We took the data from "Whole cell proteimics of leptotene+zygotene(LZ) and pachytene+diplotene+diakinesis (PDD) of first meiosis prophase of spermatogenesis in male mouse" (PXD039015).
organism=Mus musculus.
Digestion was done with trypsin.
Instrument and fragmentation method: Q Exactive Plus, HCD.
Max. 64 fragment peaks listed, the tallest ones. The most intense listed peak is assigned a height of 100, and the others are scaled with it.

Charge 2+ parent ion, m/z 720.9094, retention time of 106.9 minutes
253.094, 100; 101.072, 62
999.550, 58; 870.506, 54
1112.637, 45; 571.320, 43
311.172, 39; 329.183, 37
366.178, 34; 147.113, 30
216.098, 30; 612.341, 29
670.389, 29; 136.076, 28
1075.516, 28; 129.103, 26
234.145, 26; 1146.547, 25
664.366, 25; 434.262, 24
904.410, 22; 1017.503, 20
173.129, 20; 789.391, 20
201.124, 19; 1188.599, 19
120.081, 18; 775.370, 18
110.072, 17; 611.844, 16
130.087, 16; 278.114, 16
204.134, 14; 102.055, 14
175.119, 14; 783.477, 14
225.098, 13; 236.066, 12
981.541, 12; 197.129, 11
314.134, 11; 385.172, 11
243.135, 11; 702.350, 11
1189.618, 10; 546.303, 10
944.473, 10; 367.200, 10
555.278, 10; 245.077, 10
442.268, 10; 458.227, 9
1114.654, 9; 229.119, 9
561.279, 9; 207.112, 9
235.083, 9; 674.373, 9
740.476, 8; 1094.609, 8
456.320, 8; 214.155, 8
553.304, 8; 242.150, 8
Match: ISQLESLVHSLSK, high, 99%
Modified residues: none; Bond coverage: 9 of 12; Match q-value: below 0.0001; Taxon: Mus musculus; Observed mass: 1439.804 Da; Order not shown by the fragments: E5-S6, V8-H9, S10-L11
Peak identities: y1 147.11 | y2 234.15 | y4 434.26 | y6 670.39 | y7 783.48 | y9 999.55 | y10 1112.64 | y12++ 664.37 | b2 201.12 | b3 329.18 | b4 442.27 | y1-H2O 129.10 | y1-NH3 130.09 | y9-H2O 981.54 | y11-H2O++ 611.84 | y11-NH3++ 612.34 | b3-H2O 311.17 | b5-H2O 553.30 | a2 173.13 | int(QL-CO) 214.16 | int(SQ) 216.10 | int(HS) 225.10 | int(QL) 242.15 | int(LE) 243.14 | int(SQLE) 458.23 | immonium Q 101.07 | immonium E 102.06 | immonium H 110.07
Another precursor seems to contribute: DHIMEIFSTYGK (2+), giving y2 204.13 | b2 253.09 | b3 366.18 | y3 367.20 | y5 555.28 | y6 702.35 | y8 944.47 | y9 1075.52 | y10 1188.60